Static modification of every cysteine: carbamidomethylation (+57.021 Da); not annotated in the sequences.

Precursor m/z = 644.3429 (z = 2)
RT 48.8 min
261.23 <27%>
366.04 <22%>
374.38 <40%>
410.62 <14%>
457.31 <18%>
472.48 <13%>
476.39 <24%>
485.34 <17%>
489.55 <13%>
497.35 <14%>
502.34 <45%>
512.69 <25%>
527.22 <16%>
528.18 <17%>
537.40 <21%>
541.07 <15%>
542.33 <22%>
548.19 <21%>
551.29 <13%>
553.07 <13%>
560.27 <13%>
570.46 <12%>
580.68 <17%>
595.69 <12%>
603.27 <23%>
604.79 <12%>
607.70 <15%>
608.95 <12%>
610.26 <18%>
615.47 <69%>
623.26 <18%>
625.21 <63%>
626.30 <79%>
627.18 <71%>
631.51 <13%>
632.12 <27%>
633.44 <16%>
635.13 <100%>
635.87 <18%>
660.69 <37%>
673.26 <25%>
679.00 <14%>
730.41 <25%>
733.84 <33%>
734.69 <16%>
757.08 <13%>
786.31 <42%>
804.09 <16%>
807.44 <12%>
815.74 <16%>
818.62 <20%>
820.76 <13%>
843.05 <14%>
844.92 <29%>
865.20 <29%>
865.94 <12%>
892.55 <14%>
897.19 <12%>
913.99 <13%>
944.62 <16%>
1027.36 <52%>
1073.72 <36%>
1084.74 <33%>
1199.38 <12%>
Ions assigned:
261.23: y3
374.38: y4
485.34: y5-17
502.34: y5
537.40: y10(2+)
542.33: b5-18
560.27: b5
615.47: y6
635.13: precursor-18(2+)
673.26: b6
786.31: b7
815.74: y8
944.62: y9
1027.36: b9
1073.72: y10
1084.74: b10
Top hit: N(+0.98)VEESLLQLGGK (high)
Mods: deamidation on N1
Theoretical neutral mass: 1286.6718 Da
Error: -0.4 ppm
Observed mass: 1286.671 Da
Stretches of unproven order: N1-V2, G11-K12

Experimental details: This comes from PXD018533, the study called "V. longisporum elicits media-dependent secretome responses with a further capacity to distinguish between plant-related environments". Sample source (organism): Verticillium longisporum. Sample details: strain: Vl43; material: culture supernatant (exoproteome); medium: simulated xylem medium; time: 4 days in test medium after 4 days pre-culture. The protease used was trypsin. The measurements used LTQ Orbitrap Velos as the mass spectrometer and CID for fragmentation. Fragments were measured at unit resolution, so match them within 0.5 m/z.